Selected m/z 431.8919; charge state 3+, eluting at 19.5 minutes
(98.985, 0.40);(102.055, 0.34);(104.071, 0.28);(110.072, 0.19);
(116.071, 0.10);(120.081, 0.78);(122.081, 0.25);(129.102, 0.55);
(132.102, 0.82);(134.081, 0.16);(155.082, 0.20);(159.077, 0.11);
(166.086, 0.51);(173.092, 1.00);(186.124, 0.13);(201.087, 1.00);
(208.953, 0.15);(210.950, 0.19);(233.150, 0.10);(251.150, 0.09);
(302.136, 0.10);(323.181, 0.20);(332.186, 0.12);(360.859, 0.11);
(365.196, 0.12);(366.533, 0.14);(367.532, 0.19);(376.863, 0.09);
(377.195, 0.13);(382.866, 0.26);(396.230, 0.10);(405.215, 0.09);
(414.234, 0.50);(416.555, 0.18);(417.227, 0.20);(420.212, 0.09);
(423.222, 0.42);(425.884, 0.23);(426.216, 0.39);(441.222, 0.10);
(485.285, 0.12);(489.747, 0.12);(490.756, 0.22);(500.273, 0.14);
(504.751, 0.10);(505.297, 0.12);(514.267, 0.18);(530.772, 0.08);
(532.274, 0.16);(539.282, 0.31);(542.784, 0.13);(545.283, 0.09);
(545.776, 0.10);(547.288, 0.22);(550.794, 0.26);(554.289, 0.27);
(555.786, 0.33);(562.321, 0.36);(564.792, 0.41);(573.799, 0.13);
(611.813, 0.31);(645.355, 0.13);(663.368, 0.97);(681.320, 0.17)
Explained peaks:
m/z 102.055: imm. E
m/z 120.081: imm. F
m/z 166.086: y1
m/z 173.092: a2
m/z 201.087: b2
m/z 365.196: y8³⁺
m/z 425.884: parent-H2O³⁺
m/z 426.216: parent-NH3³⁺
m/z 485.285: b4
m/z 514.267: b8²⁺
m/z 547.288: y8²⁺
m/z 555.786: b9-H2O²⁺
m/z 564.792: b9²⁺
m/z 611.813: y9²⁺
m/z 681.320: y5
Call: AERKQERETF (firm)
Mods: none | Formula: C54H88N18O19 | Mass error: +5.1 ppm | Share of listed intensity explained: 37% | Cleavages seen: 6 of 9 | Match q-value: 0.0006 | From protein: Transcriptional regulator ATRX (ATRX, P46100) | Residues: 879-888 | Taxon: Homo sapiens
Probable second peptide in the scan: AETGSGKTL (2+), giving y1 132.102, y2 233.150, b3 302.136, y5 505.297, y6 562.321, y7 663.368

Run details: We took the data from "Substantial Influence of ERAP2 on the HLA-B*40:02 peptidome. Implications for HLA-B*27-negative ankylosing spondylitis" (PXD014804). Species sampled: Homo sapiens. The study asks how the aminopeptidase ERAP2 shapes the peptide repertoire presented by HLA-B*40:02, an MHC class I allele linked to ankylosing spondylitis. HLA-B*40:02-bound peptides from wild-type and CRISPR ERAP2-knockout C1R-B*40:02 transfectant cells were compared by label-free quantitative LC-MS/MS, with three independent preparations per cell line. Conditions of this sample: strain: HMy2.C1R transfected with HLA-B*40:02; material: B lymphoblastoid cells; extract: HLA class I-bound peptides (W6/32 immunoaffinity, acid elution). Peptides analyzed as is, no protease digest. Instrument: Q Exactive, HCD.